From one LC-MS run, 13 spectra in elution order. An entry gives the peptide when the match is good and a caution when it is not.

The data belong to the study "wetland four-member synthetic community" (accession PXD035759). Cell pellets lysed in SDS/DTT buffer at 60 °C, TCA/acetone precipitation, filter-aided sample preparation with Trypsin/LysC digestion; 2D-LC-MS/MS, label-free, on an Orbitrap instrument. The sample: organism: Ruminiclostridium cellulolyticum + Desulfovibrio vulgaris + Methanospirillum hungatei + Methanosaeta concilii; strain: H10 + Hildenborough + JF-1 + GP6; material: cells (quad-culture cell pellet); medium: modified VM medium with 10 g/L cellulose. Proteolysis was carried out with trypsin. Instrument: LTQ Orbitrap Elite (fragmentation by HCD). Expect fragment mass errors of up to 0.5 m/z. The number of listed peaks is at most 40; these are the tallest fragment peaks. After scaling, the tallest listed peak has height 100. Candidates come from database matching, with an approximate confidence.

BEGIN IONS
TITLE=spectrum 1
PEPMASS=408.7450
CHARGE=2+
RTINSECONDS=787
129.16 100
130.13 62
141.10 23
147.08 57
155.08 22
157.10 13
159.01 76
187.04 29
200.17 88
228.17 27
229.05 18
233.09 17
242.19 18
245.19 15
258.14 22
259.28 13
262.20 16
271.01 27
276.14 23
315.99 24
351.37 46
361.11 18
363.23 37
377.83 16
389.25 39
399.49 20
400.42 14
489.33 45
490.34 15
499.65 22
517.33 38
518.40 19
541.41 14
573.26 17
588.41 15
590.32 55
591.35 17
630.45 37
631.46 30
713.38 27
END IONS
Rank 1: DAIKIEK
ID confidence: probable, 90%
Formula: C36H65N9O12 | Precursor mass error: +0.2 ppm | Bonds covered: 6 of 6
Peaks accounted for:
| m/z | ion |
|---|---|
| 129.16 | y1-H2O |
| 147.08 | y1 |
| 159.01 | a2 |
| 187.04 | b2 |
| 258.14 | y2-H2O |
| 276.14 | y2 |
| 315.99 | y5++ |
| 351.37 | y6++ |
| 389.25 | y3 |
| 517.33 | y4 |
| 541.41 | b5 |
| 630.45 | y5 |

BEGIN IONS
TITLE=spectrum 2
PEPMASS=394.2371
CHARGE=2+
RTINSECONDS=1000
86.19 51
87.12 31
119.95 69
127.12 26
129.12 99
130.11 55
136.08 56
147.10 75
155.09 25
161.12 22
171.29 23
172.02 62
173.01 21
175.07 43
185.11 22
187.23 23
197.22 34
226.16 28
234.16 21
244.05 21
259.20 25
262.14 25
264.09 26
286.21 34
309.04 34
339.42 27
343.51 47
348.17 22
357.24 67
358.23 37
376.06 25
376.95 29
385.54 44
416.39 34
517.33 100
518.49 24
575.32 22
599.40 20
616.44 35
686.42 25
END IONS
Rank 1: STLKNPK
ID confidence: outside chance, 20%
Other candidates: KVDGLAGK, outside chance, 5%; something unlisted, favoured, 75%
Peaks accounted for (best match):
| m/z | ion |
|---|---|
| 86.19 | imm L/I |
| 129.12 | y1-H2O |
| 147.10 | y1 |
| 161.12 | a2 |
| 226.16 | y2-H2O |
| 244.05 | y2 |
| 385.54 | precursor-H2O++ |
| 599.40 | y5 |

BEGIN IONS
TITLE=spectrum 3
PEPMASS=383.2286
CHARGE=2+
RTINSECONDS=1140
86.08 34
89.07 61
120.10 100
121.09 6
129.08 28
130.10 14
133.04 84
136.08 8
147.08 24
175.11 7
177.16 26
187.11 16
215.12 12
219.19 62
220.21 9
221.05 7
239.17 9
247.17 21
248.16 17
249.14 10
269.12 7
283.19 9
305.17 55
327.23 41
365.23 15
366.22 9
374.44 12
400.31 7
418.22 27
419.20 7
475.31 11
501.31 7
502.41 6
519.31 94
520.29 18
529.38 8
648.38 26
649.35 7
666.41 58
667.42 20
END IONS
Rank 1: VFTLGTK
ID confidence: secure, 99%
Formula: C36H60N8O10 | Precursor mass error: -0.8 ppm | Bonds covered: 6 of 6
Peaks accounted for:
| m/z | ion |
|---|---|
| 86.08 | imm L/I |
| 120.10 | imm F |
| 129.08 | y1-H2O |
| 147.08 | y1 |
| 219.19 | a2 |
| 247.17 | b2 |
| 248.16 | y2 |
| 305.17 | y3 |
| 374.44 | precursor-H2O++ |
| 400.31 | y4-H2O |
| 418.22 | y4 |
| 419.20 | y4 M+1 |
| 501.31 | y5-H2O |
| 519.31 | y5 |
| 520.29 | y5 M+1 |
| 648.38 | y6-H2O |
| 666.41 | y6 |
| 667.42 | y6 M+1 |

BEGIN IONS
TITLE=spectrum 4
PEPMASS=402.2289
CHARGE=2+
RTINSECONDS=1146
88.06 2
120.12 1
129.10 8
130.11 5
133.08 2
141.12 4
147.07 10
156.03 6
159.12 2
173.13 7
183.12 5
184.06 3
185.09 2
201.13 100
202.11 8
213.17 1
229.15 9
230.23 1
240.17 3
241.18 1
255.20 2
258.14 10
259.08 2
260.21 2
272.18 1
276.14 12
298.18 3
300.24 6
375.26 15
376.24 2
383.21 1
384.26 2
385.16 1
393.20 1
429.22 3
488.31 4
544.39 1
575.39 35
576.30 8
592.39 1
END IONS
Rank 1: DISIVEK
ID confidence: probable, 90%
Formula: C35H62N8O13 | Precursor mass error: -0.5 ppm | Bonds covered: 5 of 6
Peaks accounted for:
| m/z | ion |
|---|---|
| 88.06 | a1 |
| 129.10 | y1-H2O |
| 147.07 | y1 |
| 201.13 | a2 |
| 229.15 | b2 |
| 258.14 | y2-H2O |
| 276.14 | y2 |
| 298.18 | b3-H2O |
| 375.26 | y3 |
| 376.24 | y3 M+1 |
| 429.22 | b4 |
| 488.31 | y4 |
| 575.39 | y5 |
| 576.30 | y5 M+1 |

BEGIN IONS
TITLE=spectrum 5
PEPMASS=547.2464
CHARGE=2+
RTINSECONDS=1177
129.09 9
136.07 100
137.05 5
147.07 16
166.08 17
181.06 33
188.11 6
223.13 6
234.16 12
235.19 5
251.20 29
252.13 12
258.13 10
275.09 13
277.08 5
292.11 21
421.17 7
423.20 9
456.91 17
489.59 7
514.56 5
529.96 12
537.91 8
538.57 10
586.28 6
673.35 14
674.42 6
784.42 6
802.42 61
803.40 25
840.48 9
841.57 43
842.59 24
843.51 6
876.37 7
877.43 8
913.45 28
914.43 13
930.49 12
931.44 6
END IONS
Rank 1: YQESYFEK
ID confidence: secure, 98%
Formula: C51H68N10O17 | Precursor mass error: +1.7 ppm | Bonds covered: 6 of 7
Peaks accounted for:
| m/z | ion |
|---|---|
| 129.09 | y1-H2O |
| 147.07 | y1 |
| 258.13 | y2-H2O |
| 275.09 | b2-NH3 |
| 292.11 | b2 |
| 421.17 | b3 |
| 423.20 | y3 |
| 456.91 | y7-H2O++ |
| 538.57 | precursor-H2O++ |
| 586.28 | y4 |
| 673.35 | y5 |
| 674.42 | y5 M+1 |
| 784.42 | y6-H2O |
| 802.42 | y6 |
| 803.40 | y6 M+1 |
| 913.45 | y7-NH3 |
| 914.43 | y7-NH3 M+1 |
| 930.49 | y7 |
| 931.44 | y7 M+1 |

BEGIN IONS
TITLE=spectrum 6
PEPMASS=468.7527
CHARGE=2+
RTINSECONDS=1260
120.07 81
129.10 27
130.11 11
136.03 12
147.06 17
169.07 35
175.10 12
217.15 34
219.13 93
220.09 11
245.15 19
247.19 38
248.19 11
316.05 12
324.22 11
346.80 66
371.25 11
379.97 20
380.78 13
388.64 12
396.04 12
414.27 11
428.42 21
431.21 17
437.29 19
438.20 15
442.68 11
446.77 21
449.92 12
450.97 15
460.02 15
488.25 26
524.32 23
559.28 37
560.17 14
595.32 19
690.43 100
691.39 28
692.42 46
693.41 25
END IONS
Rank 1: FVMAGGNIK
ID confidence: probable, 95%
Formula: C42H69N11O11S | Precursor mass error: +1.0 ppm | Bonds covered: 4 of 8
Peaks accounted for:
| m/z | ion |
|---|---|
| 129.10 | y1-H2O |
| 147.06 | y1 |
| 219.13 | a2 |
| 247.19 | b2 |
| 431.21 | y4 or b4-H2O |
| 488.25 | y5 |
| 559.28 | y6 |
| 560.17 | y6 M+1 |
| 690.43 | y7 |
| 691.39 | y7 M+1 |

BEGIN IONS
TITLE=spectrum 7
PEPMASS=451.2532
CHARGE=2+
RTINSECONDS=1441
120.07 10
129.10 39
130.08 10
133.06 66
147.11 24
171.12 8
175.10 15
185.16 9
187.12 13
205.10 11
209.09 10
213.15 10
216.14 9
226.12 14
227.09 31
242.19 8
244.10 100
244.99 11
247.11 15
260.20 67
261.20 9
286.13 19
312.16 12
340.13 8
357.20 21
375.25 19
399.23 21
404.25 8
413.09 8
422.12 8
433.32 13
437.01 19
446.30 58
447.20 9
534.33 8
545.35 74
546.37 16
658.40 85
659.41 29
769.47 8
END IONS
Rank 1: DQLVADLK
ID confidence: secure, 99%
Formula: C39H68N10O14 | Precursor mass error: +0.2 ppm | Bonds covered: 6 of 7
Peaks accounted for:
| m/z | ion |
|---|---|
| 129.10 | y1-H2O |
| 147.11 | y1 |
| 216.14 | a2 |
| 226.12 | b2-H2O |
| 227.09 | b2-NH3 |
| 242.19 | y2-H2O |
| 244.10 | b2 |
| 260.20 | y2 |
| 340.13 | b3-NH3 |
| 357.20 | b3 |
| 375.25 | y3 |
| 446.30 | y4 |
| 447.20 | y4 M+1 |
| 545.35 | y5 |
| 546.37 | y5 M+1 |
| 658.40 | y6 |
| 659.41 | y6 M+1 |
| 769.47 | y7-NH3 |

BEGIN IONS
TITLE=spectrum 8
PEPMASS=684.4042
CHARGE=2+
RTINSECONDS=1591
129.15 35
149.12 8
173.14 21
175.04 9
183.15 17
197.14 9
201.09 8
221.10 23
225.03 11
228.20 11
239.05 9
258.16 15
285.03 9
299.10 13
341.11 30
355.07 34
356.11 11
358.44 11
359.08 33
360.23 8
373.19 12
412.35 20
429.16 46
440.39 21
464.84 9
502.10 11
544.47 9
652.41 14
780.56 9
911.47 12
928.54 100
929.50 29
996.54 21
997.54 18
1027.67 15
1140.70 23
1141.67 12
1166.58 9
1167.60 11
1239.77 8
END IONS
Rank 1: KVIVPIINNSDR
ID confidence: probable, 90%
Formula: C60H106N18O18 | Precursor mass error: +0.4 ppm | Bonds covered: 5 of 11
Peaks accounted for:
| m/z | ion |
|---|---|
| 175.04 | y1 |
| 228.20 | b2 |
| 412.35 | a4 |
| 440.39 | b4 |
| 464.84 | y8++ |
| 911.47 | y8-NH3 |
| 928.54 | y8 |
| 929.50 | y8 M+1 |
| 1027.67 | y9 |
| 1140.70 | y10 |
| 1141.67 | y10 M+1 |
| 1239.77 | y11 |

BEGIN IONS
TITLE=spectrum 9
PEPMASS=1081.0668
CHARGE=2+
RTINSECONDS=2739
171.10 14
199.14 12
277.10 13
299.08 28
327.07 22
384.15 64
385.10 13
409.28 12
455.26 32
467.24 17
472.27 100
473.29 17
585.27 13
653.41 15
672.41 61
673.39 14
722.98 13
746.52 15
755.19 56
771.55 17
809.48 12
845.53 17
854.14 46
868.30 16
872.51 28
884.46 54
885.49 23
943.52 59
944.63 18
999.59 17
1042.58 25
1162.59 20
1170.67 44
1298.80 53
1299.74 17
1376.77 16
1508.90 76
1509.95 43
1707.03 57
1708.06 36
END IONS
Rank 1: none found

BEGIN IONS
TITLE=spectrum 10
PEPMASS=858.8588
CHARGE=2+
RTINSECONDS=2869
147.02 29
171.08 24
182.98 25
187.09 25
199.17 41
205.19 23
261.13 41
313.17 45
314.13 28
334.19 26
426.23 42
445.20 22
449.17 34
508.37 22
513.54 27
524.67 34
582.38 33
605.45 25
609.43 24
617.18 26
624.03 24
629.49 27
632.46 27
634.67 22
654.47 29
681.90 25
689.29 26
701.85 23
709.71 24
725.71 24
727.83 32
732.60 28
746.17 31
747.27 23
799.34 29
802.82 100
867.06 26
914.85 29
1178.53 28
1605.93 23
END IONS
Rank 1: unidentified

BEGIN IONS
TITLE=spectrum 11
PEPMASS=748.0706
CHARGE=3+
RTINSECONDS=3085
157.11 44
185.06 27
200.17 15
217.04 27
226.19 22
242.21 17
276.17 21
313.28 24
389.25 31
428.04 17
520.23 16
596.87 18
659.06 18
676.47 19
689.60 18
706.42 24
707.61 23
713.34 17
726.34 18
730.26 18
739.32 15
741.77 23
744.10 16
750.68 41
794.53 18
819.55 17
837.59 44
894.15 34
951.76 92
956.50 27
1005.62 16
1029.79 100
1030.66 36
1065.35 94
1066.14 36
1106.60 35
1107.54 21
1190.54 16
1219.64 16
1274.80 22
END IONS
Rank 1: IAGVDLSSPKPIEDALNVFEK
ID confidence: probable, 90%
Formula: C101H164N24O33 | Precursor mass error: +0.3 ppm | Bonds covered: 9 of 20
Peaks accounted for:
| m/z | ion |
|---|---|
| 157.11 | a2 |
| 185.06 | b2 |
| 242.21 | b3 |
| 276.17 | y2 |
| 313.28 | a4 |
| 750.68 | y13++ |
| 837.59 | y15++ |
| 894.15 | y16++ |
| 951.76 | y17++ |
| 1029.79 | y19++ |
| 1065.35 | y20++ |
| 1274.80 | y11 |

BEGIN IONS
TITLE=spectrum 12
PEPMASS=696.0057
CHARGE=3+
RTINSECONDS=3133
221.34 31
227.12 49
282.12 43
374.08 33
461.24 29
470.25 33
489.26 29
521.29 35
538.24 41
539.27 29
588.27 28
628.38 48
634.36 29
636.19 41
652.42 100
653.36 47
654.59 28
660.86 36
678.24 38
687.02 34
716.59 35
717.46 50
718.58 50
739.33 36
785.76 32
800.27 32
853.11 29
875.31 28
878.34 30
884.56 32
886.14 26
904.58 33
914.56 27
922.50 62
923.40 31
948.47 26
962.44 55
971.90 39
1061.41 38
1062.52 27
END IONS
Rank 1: unknown

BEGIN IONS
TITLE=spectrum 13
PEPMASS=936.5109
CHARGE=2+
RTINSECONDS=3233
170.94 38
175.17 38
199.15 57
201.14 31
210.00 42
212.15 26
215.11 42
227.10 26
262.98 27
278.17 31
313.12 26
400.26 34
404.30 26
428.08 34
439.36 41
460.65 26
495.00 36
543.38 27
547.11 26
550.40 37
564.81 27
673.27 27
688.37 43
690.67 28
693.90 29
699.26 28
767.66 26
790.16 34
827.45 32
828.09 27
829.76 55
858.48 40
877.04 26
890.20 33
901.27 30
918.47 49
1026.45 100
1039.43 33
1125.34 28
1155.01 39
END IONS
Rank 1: no confident match